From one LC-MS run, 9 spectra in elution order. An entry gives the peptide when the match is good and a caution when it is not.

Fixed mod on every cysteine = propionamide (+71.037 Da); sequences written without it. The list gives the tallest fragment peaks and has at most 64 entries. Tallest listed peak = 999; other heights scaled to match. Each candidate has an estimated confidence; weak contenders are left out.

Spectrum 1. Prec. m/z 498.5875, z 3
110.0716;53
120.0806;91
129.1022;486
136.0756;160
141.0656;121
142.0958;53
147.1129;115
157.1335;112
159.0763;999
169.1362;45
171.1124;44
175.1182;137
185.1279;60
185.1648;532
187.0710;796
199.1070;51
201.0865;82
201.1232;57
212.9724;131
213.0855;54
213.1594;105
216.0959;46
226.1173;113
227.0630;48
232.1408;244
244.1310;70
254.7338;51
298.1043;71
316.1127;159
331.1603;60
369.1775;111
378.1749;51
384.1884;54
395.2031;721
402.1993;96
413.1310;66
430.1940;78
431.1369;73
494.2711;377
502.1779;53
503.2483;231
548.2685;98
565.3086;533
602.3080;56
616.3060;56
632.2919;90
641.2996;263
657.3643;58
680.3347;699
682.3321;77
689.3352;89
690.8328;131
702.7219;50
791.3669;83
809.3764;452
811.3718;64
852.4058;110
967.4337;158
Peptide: IVADKDYSVTAN(-nh3)SK
ID confidence: more likely than not, 70%
Measured neutral mass: 1492.741 Da
Interpreted peaks: {"y1-H2O": 129.1022, "Imm-Y": 136.0756, "y1": 147.1129, "a2": 185.1648, "b2": 213.1594, "y3": 331.1603, "int(VTAN(-nh3))": 369.1775, "y4-H2O": 384.1884, "y4": 402.1993, "int(ADKD)": 430.1940, "y5": 503.2483, "y10(2+)": 548.2685, "y6": 602.3080, "y12-H2O(2+)": 632.2919, "y12(2+)": 641.2996, "y13(2+)": 690.8328, "y8": 852.4058, "y9": 967.4337}

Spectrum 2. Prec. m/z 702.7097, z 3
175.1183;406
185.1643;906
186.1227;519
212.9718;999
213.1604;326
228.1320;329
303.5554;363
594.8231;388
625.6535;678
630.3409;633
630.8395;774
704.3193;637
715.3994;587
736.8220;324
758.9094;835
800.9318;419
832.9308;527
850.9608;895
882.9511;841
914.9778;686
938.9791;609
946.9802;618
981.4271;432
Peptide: IVQTM(ox)SGIATFSSRPQPIR selected as M+1
ID confidence: highly likely, 90%
PTMs: oxidation on M5
Measured neutral mass: 2105.107 Da (M+1 peak)
Interpreted peaks: {"y1": 175.1183, "a2": 185.1643, "b2": 213.1604, "int(VQ)": 228.1320, "y10(2+)": 594.8231, "y11(2+)": 630.3409, "y11(2+) 13C": 630.8395, "y13(2+)": 715.3994, "y14(2+)": 758.9094, "y16(2+)": 882.9511, "y17-CH4SO(2+)": 914.9778, "y17(2+)": 946.9802}

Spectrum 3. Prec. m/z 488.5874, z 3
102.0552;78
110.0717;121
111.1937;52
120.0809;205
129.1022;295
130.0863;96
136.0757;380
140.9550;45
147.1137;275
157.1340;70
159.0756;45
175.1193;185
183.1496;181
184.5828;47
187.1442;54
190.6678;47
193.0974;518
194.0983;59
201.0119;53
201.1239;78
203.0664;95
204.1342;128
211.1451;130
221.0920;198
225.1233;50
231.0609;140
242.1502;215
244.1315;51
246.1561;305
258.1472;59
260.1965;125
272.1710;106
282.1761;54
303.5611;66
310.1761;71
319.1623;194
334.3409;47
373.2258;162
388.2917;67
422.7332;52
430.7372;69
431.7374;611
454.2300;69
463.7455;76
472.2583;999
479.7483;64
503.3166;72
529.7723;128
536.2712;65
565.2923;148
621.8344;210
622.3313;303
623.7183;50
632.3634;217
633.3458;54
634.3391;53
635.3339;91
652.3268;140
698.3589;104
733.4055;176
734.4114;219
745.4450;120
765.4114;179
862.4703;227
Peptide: GYLADPARFPEAR selected as M+1
ID confidence: almost certain, 99%
PTMs: none
Measured neutral mass: 1462.740 Da (M+1 peak)
Interpreted peaks: {"Imm-E": 102.0552, "Imm-F": 120.0809, "Imm-Y": 136.0757, "y1": 175.1193, "a2": 193.0974, "a2 13C": 194.0983, "b2": 221.0920, "y2": 246.1561, "y8-NH3(2+)": 463.7455, "y4": 472.2583, "y9(2+)": 529.7723, "b10-NH3(2+)": 536.2712, "y10(2+)": 565.2923, "y11(2+)": 621.8344, "y11(2+) 13C": 622.3313, "int(PARFPE)": 698.3589}

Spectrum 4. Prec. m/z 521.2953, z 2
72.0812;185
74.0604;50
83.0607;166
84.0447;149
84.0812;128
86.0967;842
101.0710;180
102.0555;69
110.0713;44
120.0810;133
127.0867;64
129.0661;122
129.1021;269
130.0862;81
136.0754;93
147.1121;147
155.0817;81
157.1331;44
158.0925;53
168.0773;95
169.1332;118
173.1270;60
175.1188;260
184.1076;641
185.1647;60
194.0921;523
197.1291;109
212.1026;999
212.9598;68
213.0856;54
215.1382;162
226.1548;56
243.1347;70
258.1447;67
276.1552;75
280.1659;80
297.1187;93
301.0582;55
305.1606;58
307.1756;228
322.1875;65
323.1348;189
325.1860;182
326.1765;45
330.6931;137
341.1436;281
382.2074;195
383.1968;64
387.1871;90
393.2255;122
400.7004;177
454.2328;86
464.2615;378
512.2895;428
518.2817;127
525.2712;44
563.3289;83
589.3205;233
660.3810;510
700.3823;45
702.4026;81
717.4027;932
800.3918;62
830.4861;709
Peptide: QT(-h2o)IGPVAAFR
ID confidence: highly likely, 90%
PTMs: dehydration on T2
Measured neutral mass: 1040.576 Da
Interpreted peaks: {"Imm-V": 72.0812, "Imm-Q-NH3": 84.0447, "Imm-L/I": 86.0967, "a1": 101.0710, "Imm-F": 120.0810, "int(GP-CO)": 127.0867, "int(GP)": 155.0817, "y1-NH3": 158.0925, "int(T(-h2o)I-CO)": 169.1332, "y1": 175.1188, "a2": 184.1076, "b2-H2O": 194.0921, "int(T(-h2o)I)": 197.1291, "b2": 212.1026, "y2-NH3": 305.1606, "b3-H2O": 307.1756, "y2": 322.1875, "b3": 325.1860, "y6(2+)": 330.6931, "b4": 382.2074, "y3": 393.2255, "y4": 464.2615, "parent-H2O(2+)": 512.2895, "y5": 563.3289, "y6": 660.3810, "y7-NH3": 700.3823, "y7": 717.4027, "y8": 830.4861}

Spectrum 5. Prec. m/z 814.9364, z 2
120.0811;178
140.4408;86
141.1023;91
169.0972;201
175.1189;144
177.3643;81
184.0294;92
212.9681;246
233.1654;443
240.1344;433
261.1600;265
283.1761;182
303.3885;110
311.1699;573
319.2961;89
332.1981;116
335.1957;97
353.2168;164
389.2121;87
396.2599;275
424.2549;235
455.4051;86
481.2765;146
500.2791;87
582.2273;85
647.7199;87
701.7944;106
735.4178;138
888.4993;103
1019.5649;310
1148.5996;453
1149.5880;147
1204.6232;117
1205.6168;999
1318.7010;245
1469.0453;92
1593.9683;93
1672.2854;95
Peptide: APAAIGPYSQ(deam)AVLVDR
ID confidence: more likely than not, 80%
Measured neutral mass: 1627.858 Da
Interpreted peaks: {"a2": 141.1023, "b2": 169.0972, "y1": 175.1189, "b3": 240.1344, "a4": 283.1761, "b4": 311.1699, "int(PAAI)": 353.2168, "y3": 389.2121, "a5": 396.2599, "b5": 424.2549, "b6": 481.2765, "y10": 1148.5996, "y11": 1205.6168, "y12": 1318.7010}

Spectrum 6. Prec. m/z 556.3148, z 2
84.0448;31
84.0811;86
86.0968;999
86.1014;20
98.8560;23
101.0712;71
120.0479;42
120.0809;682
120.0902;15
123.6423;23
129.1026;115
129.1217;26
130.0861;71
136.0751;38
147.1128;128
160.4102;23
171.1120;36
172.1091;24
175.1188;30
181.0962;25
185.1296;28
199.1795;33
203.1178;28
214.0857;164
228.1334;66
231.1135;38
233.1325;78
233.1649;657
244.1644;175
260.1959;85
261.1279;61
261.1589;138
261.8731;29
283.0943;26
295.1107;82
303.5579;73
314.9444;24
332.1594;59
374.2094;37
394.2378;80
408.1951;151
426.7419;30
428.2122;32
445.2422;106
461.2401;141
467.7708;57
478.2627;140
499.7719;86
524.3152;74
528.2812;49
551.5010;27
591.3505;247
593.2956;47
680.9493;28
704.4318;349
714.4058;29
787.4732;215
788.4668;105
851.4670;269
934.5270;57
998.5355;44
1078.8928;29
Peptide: LFM(ox)ILW(diox)LK
ID confidence: highly likely, 90%
PTMs: oxidation on M3 and dioxidation on W6
Measured neutral mass: 1110.615 Da
Interpreted peaks: {"Imm-K-NH3": 84.0811, "Imm-L/I": 86.0968, "Imm-F": 120.0809, "y1-H2O": 129.1026, "y1-NH3": 130.0861, "y1": 147.1128, "int(M(ox)I-CO)": 233.1325, "a2": 233.1649, "y2": 260.1959, "int(M(ox)I)": 261.1279, "b2": 261.1589, "int(FM(ox))": 295.1107, "int(LW(diox))": 332.1594, "int(M(ox)IL)": 374.2094, "b3": 408.1951, "int(ILW(diox))": 445.2422, "y3-NH3": 461.2401, "y7-CH4SO(2+)": 467.7708, "y3": 478.2627, "y7(2+)": 499.7719, "parent-CH4SO(2+)": 524.3152, "y4": 591.3505, "y5": 704.4318, "y6-CH4SO": 787.4732, "y6": 851.4670, "y7": 998.5355}

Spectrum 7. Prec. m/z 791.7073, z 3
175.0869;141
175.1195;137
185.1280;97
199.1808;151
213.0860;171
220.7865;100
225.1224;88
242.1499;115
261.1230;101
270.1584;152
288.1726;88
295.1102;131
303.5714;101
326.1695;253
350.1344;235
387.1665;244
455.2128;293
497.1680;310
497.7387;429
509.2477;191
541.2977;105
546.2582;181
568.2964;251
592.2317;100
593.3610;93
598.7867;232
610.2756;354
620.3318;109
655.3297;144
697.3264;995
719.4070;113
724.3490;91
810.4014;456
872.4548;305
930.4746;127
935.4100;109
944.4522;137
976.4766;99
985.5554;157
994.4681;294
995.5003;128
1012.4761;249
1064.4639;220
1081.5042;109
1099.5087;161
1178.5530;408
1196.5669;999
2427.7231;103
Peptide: SDFM(ox)LPDLELPSW(ox)LSTGNYR
ID confidence: more likely than not, 75%
Measured neutral mass: 2372.100 Da
Interpreted peaks: {"y1": 175.1195, "int(PD)": 213.0860, "int(FM(ox))": 295.1102, "int(LPD)": 326.1695, "b3": 350.1344, "int(PSW(ox))": 387.1665, "int(PDLE)": 455.2128, "b4": 497.1680, "y8-H2O(2+)": 497.7387, "y4": 509.2477, "b5-CH4SO": 546.2582, "int(PDLEL)": 568.2964, "y10(2+)": 598.7867, "y11(2+)": 655.3297, "y6": 697.3264, "y18(3+)": 724.3490, "y7": 810.4014, "y16-NH3(2+)": 930.4746, "b8": 935.4100, "y8-H2O": 994.4681, "y8": 1012.4761, "b9": 1064.4639, "y9-H2O": 1081.5042, "y9": 1099.5087, "y10-H2O": 1178.5530, "y10": 1196.5669}

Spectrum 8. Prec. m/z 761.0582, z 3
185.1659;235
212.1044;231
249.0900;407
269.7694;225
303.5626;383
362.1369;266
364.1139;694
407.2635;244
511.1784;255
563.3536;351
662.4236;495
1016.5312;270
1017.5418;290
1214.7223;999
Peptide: (fo)-YGDFGTAAQQPDGLAVVGVFLK
ID confidence: about even, 40%
Measured neutral mass: 2280.153 Da
Interpreted peaks: {"b2": 249.0900, "b3": 364.1139, "y3": 407.2635, "b4": 511.1784, "y5": 563.3536, "y6": 662.4236, "y12": 1214.7223}

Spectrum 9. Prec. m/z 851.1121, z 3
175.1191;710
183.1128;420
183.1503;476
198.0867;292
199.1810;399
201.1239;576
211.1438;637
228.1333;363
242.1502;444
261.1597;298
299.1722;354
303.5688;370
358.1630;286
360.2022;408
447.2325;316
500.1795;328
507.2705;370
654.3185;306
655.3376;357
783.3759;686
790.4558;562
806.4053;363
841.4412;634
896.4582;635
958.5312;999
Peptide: LPAYFVVPAPLLEEDIEFFQGR selected as M+1
ID confidence: highly likely, 90%
PTMs: none
Measured neutral mass: 2550.314 Da (M+1 peak)
Interpreted peaks: {"y1": 175.1191, "a2": 183.1503, "b2": 211.1438, "int(EDI)": 358.1630, "y3": 360.2022, "y4": 507.2705, "y6": 783.3759, "b7": 790.4558, "y7": 896.4582, "b9": 958.5312}

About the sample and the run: The sample is from Bos taurus. Conditions of this sample: strain: German Holstein; material: kidney cortex and medulla; medium: total mixed ration, 15% crude protein. Cleaved with trypsin. Instrument = Q Exactive HF.